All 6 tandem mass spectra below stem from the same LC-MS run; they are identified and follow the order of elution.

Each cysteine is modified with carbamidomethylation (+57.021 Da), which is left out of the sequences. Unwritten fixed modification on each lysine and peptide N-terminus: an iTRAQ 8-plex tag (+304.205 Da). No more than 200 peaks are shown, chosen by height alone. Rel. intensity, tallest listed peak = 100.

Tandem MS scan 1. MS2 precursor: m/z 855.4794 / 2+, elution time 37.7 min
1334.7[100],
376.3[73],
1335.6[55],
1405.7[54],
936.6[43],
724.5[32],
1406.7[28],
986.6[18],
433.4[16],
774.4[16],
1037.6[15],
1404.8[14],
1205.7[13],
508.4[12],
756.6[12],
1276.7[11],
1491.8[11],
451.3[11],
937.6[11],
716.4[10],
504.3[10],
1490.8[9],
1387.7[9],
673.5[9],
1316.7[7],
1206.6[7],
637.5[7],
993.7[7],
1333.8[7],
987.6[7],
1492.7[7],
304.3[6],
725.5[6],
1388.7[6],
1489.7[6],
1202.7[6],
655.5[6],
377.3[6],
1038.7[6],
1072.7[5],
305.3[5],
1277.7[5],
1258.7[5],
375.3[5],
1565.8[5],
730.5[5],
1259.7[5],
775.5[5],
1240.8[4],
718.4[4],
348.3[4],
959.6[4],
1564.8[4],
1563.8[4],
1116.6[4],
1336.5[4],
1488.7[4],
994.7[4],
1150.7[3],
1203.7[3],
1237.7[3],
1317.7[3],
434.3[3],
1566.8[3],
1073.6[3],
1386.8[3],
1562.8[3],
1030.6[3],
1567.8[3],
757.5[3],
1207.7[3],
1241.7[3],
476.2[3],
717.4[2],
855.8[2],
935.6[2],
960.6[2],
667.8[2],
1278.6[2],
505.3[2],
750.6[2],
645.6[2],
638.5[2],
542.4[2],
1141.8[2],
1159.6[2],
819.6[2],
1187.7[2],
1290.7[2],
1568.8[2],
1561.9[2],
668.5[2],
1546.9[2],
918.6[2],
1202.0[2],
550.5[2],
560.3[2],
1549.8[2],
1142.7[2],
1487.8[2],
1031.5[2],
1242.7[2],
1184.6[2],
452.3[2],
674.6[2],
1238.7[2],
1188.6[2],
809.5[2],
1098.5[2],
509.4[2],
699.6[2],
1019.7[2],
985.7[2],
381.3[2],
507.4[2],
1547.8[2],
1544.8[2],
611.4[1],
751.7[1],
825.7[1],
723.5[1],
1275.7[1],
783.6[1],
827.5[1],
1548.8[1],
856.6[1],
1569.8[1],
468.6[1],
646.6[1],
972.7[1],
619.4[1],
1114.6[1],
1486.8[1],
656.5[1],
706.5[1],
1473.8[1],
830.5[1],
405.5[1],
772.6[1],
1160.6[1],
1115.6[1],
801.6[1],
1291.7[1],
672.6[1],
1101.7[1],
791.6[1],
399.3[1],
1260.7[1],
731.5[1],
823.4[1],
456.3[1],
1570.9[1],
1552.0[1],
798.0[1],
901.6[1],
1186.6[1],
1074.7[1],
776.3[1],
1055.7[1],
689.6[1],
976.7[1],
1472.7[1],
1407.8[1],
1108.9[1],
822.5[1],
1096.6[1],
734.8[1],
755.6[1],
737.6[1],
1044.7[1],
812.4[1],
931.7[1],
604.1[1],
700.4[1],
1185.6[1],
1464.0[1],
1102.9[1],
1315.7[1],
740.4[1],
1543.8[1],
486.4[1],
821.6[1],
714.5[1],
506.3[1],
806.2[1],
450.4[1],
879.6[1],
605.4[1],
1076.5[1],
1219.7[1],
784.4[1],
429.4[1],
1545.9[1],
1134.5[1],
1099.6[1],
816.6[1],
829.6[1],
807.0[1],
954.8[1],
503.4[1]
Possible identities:
1) APSLTPDSEGK 0.99
Modified residues: only the fixed ones
Calculated mass: 1708.9457 Da
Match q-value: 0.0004
Assigned peaks: [(1334.7, "y10"), (376.3, "b1"), (1335.6, "y10 M+1"), (936.6, "y6"), (724.5, "y4"), (986.6, "b7"), (433.4, "y1-H2O"), (774.4, "b5"), (1037.6, "y7"), (508.4, "y2"), (756.6, "b5-H2O"), (451.3, "y1"), (937.6, "y6 M+1"), (673.5, "b4"), (1316.7, "y10-H2O"), (637.5, "y3"), (987.6, "b7 M+1"), (725.5, "y4 M+1"), (1202.7, "b9"), (655.5, "b4-H2O"), (377.3, "b1 M+1"), (1038.7, "y7 M+1"), (1259.7, "b10"), (775.5, "b5 M+1"), (348.3, "a1"), (1150.7, "y8"), (1203.7, "b9 M+1"), (1237.7, "y9"), (1073.6, "b8"), (757.5, "b5-H2O M+1"), (645.6, "a4"), (638.5, "y3 M+1"), (542.4, "b3-H2O"), (452.3, "y1 M+1"), (674.6, "b4 M+1"), (1238.7, "y9 M+1"), (509.4, "y2 M+1"), (656.5, "b4-H2O M+1"), (1260.7, "b10 M+1"), (1074.7, "b8 M+1")]

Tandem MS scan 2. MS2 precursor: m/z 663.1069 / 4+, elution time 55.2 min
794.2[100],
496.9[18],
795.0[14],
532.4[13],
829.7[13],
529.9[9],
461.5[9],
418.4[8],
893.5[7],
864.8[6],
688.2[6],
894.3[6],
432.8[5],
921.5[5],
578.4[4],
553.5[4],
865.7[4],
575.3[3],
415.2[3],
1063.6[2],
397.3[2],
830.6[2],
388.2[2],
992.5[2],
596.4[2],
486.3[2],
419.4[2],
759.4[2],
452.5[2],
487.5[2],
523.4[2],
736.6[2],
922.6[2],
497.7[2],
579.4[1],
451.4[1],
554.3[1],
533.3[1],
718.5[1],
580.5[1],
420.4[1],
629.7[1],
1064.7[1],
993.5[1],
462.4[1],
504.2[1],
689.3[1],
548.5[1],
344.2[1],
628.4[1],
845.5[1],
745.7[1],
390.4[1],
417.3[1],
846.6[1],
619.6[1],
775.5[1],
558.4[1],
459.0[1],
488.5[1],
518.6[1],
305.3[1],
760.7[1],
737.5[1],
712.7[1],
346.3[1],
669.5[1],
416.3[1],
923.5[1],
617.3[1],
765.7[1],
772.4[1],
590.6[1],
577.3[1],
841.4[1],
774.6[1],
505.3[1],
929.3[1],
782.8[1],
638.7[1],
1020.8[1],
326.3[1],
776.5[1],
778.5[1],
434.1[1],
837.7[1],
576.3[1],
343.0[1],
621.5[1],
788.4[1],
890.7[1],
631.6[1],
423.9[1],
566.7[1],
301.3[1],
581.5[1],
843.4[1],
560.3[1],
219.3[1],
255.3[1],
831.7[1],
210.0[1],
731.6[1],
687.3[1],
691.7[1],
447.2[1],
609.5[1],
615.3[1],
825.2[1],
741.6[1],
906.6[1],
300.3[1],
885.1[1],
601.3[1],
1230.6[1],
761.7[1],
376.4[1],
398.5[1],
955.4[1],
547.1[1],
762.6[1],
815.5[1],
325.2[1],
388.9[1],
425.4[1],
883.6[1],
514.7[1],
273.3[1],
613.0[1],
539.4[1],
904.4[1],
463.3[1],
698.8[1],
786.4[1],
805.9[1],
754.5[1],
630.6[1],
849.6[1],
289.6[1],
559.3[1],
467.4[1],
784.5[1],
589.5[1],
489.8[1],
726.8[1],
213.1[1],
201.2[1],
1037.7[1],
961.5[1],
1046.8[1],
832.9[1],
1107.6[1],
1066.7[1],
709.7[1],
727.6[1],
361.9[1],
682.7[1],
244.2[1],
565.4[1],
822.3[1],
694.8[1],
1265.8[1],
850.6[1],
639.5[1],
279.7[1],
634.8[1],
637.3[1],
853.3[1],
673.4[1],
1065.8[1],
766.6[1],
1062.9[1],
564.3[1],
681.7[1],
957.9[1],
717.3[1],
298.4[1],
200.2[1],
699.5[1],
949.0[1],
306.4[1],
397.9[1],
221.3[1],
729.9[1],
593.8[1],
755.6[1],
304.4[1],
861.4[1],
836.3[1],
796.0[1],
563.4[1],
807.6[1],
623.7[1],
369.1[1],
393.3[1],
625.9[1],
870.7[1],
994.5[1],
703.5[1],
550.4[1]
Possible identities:
1) LCASGAGAAPDPAVEEIREK 0.99
Modified residues: only the fixed ones
Calculated mass: 2648.4053 Da
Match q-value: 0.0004
Assigned peaks: [(794.2, "y11^2"), (496.9, "b8^2"), (532.4, "b9^2"), (829.7, "y12^2"), (529.9, "y11^3"), (461.5, "b7^2"), (418.4, "b1"), (688.2, "y9^2"), (432.8, "b6^2"), (921.5, "b7"), (578.4, "b2"), (553.5, "y12^3"), (1063.6, "b9"), (397.3, "b5^2"), (992.5, "b8"), (596.4, "y14^3"), (419.4, "b1 M+1"), (922.6, "b7 M+1"), (579.4, "b2 M+1"), (1064.7, "b9 M+1"), (993.5, "b8 M+1")]

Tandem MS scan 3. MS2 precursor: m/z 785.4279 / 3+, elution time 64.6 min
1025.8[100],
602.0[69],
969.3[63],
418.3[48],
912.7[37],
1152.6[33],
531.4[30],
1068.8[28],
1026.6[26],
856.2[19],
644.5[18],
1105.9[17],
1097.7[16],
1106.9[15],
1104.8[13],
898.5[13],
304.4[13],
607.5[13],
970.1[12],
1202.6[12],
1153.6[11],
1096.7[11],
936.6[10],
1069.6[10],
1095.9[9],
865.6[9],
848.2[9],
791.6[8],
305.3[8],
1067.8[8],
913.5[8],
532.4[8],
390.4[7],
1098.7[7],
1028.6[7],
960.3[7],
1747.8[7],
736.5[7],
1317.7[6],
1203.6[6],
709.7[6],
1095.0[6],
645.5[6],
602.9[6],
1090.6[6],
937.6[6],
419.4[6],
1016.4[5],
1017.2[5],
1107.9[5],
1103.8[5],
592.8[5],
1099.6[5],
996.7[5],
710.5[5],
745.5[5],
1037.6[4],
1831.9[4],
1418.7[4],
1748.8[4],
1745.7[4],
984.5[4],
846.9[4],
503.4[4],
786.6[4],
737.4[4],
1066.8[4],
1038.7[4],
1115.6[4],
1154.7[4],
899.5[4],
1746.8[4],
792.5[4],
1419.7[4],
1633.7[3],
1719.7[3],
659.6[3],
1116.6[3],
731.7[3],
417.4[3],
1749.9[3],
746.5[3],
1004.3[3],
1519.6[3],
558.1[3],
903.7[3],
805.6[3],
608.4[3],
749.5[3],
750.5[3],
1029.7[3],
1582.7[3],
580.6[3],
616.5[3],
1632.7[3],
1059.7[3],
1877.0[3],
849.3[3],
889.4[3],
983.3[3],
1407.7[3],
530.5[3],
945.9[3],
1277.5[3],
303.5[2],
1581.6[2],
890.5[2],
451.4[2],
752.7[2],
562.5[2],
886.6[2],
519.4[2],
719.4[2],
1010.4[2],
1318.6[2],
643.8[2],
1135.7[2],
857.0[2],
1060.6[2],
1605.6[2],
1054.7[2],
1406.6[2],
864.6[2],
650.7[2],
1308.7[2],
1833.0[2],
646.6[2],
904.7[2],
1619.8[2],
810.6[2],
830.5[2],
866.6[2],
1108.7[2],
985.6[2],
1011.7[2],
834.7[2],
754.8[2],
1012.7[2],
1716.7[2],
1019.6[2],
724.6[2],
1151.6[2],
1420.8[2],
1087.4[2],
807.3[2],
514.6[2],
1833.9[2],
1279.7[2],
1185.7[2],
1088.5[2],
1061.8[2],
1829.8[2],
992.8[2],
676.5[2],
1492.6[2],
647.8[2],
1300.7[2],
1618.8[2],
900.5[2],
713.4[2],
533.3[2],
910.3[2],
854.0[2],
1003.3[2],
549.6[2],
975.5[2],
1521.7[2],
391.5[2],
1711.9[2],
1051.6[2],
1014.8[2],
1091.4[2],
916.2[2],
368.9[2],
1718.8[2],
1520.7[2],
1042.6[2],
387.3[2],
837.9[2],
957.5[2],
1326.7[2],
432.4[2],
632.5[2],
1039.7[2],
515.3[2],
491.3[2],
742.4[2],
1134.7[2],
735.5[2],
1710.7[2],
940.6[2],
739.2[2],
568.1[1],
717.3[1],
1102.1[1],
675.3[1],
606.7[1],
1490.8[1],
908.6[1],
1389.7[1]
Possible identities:
1) LLLEYTDSSYEEKR 0.99
Modified residues: only the fixed ones
Calculated mass: 2353.2627 Da
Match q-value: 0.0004
Assigned peaks: [(602.0, "y7^2"), (969.3, "y13^2"), (418.3, "b1"), (912.7, "y12^2"), (1152.6, "b7"), (531.4, "b2"), (856.2, "y11^2"), (644.5, "b3"), (304.4, "y2^2"), (607.5, "y2"), (1202.6, "y7"), (1153.6, "b7 M+1"), (936.6, "b5"), (865.6, "y4"), (791.6, "y10^2"), (532.4, "b2 M+1"), (1028.6, "y5"), (1747.8, "b12"), (736.5, "y3"), (1317.7, "y8"), (1203.6, "y7 M+1"), (645.5, "b3 M+1"), (1090.6, "b13^2"), (937.6, "b5 M+1"), (419.4, "b1 M+1"), (1037.6, "b6"), (1418.7, "y9"), (1748.8, "b12 M+1"), (503.4, "a2"), (737.4, "y3 M+1"), (1115.6, "y6"), (1419.7, "y9 M+1"), (1116.6, "y6 M+1"), (608.4, "y2 M+1"), (1029.7, "y5 M+1"), (616.5, "a3"), (1318.6, "y8 M+1"), (1308.7, "b9-H2O"), (866.6, "y4 M+1")]

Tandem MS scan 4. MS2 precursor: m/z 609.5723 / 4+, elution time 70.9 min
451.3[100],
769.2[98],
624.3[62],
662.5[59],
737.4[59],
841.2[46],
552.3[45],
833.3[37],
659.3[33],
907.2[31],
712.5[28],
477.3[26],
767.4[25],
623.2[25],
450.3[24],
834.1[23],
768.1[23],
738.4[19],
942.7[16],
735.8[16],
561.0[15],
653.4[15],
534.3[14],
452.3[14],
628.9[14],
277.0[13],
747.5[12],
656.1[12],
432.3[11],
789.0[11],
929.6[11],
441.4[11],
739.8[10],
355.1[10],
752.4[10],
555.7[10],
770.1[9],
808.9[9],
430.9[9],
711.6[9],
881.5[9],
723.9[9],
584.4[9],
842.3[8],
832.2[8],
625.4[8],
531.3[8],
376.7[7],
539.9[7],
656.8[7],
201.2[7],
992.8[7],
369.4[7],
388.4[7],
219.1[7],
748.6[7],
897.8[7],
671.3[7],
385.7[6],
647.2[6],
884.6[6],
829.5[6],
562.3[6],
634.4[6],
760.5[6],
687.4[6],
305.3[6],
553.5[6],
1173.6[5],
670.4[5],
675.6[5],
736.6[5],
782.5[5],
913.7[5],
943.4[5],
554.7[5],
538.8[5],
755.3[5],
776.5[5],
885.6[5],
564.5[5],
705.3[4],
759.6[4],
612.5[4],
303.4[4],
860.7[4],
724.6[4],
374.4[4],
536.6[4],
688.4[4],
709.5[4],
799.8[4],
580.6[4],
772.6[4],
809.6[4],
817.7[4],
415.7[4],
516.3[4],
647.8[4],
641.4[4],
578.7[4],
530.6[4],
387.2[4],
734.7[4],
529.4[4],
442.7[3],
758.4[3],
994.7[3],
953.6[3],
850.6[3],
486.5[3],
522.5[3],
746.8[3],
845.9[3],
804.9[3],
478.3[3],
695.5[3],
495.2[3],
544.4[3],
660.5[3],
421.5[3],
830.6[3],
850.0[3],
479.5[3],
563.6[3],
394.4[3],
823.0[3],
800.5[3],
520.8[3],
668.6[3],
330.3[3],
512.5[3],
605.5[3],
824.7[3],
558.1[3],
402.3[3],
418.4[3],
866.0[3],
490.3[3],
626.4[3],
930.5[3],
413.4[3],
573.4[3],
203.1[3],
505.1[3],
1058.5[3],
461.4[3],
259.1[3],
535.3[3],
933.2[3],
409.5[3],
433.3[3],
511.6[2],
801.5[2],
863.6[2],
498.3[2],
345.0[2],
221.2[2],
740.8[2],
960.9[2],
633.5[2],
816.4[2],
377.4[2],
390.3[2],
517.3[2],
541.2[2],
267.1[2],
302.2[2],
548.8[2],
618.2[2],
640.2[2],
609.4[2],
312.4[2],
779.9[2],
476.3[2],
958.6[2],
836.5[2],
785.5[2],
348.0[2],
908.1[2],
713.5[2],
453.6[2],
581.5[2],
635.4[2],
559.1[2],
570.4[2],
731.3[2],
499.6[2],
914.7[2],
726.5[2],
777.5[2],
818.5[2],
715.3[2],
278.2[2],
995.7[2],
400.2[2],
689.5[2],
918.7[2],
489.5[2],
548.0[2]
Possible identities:
1) GDFLFSSDHLIEM(ox)ATK 0.99
Modified residues: oxidation on M13
Calculated mass: 2434.2664 Da
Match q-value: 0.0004
Assigned peaks: [(451.3, "y1"), (769.2, "b11^2"), (624.3, "b3"), (737.4, "b4"), (552.3, "y2"), (833.3, "b12^2"), (907.2, "b13^2"), (712.5, "b10^2"), (477.3, "b2"), (767.4, "y11-H2O^2"), (450.3, "y5^2"), (738.4, "b4 M+1"), (942.7, "b14^2"), (534.3, "y2-H2O"), (452.3, "y1 M+1"), (656.1, "b9^2"), (752.4, "y4-H2O"), (881.5, "y5-H2O"), (723.9, "y10-H2O^2"), (625.4, "b3 M+1"), (884.6, "b5"), (553.5, "y2 M+1"), (1173.6, "b8"), (478.3, "b2 M+1"), (1058.5, "b7")]

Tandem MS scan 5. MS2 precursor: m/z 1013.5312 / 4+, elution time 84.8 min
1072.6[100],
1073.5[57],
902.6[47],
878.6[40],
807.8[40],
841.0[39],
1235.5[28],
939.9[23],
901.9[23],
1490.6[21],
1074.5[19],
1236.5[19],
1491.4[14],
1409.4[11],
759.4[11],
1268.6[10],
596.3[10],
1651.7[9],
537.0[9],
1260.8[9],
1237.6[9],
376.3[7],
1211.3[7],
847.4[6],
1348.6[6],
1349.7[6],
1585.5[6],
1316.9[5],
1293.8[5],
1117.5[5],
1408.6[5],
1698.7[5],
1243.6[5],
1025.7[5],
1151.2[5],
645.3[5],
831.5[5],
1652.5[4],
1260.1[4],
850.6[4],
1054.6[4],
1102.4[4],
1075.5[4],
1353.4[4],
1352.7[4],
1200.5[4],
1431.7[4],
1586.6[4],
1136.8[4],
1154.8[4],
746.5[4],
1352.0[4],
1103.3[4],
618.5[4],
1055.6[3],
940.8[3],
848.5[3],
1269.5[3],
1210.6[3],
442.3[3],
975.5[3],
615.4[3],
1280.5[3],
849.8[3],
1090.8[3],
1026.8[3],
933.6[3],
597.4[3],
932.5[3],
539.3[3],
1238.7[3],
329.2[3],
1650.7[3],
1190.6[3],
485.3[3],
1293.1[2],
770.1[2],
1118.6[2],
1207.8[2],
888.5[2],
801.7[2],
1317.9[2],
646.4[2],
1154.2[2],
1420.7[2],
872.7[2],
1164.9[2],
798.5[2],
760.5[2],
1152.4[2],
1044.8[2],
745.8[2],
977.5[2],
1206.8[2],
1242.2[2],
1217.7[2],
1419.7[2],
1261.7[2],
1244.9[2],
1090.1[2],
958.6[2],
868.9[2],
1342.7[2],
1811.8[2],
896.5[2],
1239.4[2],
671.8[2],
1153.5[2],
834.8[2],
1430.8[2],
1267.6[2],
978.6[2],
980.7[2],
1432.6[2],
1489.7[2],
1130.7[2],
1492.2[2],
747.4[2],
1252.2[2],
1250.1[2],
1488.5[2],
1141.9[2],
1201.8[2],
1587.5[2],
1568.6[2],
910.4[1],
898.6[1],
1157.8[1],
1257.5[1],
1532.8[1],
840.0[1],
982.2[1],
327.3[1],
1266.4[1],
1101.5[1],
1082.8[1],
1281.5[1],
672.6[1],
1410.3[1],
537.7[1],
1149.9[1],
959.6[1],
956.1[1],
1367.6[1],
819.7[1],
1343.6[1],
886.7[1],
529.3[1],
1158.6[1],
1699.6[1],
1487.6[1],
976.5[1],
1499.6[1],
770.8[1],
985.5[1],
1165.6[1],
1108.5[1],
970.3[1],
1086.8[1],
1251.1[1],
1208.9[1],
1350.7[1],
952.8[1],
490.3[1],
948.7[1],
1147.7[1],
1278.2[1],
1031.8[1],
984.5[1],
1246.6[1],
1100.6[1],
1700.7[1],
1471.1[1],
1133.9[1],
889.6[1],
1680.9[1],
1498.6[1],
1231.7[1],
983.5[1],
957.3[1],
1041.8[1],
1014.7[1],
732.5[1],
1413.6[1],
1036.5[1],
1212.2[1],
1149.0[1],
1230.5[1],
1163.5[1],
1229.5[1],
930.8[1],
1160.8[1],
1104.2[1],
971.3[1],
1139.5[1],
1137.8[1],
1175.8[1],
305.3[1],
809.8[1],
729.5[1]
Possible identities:
1) ANPETDPEALFQKEQLVLALYPQTTCFYR 0.99
Modified residues: only the fixed ones
Calculated mass: 4050.1022 Da
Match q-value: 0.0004
Assigned peaks: [(1072.6, "y8"), (1073.5, "y8 M+1"), (1235.5, "y9"), (1490.6, "b21^2"), (1236.5, "y9 M+1"), (537.0, "y8^2"), (376.3, "b1"), (847.4, "y6"), (1348.6, "y10"), (1349.7, "y10 M+1"), (1316.9, "b18^2"), (645.3, "y4"), (1054.6, "y8-H2O"), (848.5, "y6 M+1"), (1210.6, "b16^2"), (975.5, "y7"), (932.5, "b6"), (485.3, "y3"), (646.4, "y4 M+1"), (1154.2, "b15^2"), (976.5, "y7 M+1")]

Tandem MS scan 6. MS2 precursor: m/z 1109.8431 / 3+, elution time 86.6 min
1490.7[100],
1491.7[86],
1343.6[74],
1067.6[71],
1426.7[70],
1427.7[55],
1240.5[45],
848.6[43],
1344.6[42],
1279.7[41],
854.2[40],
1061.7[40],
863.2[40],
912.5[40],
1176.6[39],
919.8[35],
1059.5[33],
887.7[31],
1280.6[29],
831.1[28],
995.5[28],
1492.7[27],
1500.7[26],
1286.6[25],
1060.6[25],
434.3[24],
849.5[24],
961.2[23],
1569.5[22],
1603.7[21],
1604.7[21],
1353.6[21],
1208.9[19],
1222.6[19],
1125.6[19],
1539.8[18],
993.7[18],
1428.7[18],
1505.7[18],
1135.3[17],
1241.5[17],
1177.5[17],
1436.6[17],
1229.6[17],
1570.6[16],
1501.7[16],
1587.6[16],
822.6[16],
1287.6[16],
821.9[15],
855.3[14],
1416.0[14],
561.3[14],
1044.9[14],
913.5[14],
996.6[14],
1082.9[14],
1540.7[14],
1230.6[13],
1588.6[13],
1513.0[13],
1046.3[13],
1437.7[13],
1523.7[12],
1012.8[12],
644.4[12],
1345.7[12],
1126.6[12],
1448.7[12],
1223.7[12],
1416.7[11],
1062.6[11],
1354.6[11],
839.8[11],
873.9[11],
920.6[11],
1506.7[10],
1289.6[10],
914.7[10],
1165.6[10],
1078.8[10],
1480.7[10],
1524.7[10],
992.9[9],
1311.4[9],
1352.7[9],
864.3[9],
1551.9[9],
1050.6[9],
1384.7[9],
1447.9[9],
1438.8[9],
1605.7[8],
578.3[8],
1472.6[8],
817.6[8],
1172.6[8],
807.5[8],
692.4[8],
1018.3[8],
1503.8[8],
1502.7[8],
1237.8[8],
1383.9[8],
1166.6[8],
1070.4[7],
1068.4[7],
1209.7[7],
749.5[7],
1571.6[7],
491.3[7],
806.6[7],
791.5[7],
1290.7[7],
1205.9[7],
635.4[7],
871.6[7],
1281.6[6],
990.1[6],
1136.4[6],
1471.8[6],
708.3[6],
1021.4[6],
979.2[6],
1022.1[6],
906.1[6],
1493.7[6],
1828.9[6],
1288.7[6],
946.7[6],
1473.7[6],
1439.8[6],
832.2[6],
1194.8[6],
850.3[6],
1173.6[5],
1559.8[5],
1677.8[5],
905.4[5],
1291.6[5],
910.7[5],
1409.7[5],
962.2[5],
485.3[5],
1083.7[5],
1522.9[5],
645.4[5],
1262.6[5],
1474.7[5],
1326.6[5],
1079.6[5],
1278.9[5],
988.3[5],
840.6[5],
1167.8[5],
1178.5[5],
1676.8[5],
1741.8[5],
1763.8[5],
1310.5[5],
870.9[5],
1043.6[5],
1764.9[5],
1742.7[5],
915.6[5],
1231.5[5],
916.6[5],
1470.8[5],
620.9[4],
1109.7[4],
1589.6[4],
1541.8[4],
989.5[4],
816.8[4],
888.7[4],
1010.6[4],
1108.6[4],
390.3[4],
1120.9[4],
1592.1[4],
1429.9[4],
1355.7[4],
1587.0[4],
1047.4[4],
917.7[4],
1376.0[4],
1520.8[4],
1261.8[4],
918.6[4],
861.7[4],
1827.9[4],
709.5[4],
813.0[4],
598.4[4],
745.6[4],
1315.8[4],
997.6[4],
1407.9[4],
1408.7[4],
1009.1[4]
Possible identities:
1) EGSGGGGGM(ox)DDIFSHIFGGGLFGFM(ox)GNQSR 0.99
Modified residues: oxidation on M9 and oxidation on M25
Calculated mass: 3326.5028 Da
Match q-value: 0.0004
Assigned peaks: [(1490.7, "y14"), (1491.7, "y14 M+1"), (1343.6, "y13"), (1240.5, "b11"), (1344.6, "y13 M+1"), (863.2, "b15^2"), (912.5, "y8"), (919.8, "b16^2"), (1059.5, "y9"), (1500.7, "b13"), (1286.6, "y12"), (1060.6, "y9 M+1"), (434.3, "b1"), (1603.7, "y15"), (1604.7, "y15 M+1"), (1353.6, "b12"), (1125.6, "b10"), (1135.3, "b21^2"), (1241.5, "b11 M+1"), (1229.6, "y11"), (1501.7, "b13 M+1"), (1587.6, "b14"), (1287.6, "y12 M+1"), (561.3, "y5"), (913.5, "y8 M+1"), (1230.6, "y11 M+1"), (1588.6, "b14 M+1"), (1126.6, "b10 M+1"), (1354.6, "b12 M+1"), (1078.8, "b20^2"), (992.9, "b17^2"), (1447.9, "y29^2"), (578.3, "b3"), (1172.6, "y10"), (692.4, "b5"), (749.5, "b6"), (491.3, "b2"), (635.4, "b4"), (708.3, "y6"), (1173.6, "y10 M+1"), (1326.6, "y13-NH3"), (870.9, "y16^2"), (390.3, "y3"), (1827.9, "y17"), (709.5, "y6 M+1")]

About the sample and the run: Material from Rattus rattus was analysed. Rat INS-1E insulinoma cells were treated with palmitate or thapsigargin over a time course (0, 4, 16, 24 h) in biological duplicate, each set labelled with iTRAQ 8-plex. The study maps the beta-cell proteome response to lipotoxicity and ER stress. The sample: material: INS-1E insulinoma cells; strain: INS-1E. Digested with trypsin. Fragmentation was carried out by CID, with LTQ Orbitrap Velos as the instrument. Fragment tolerance: 0.5 m/z.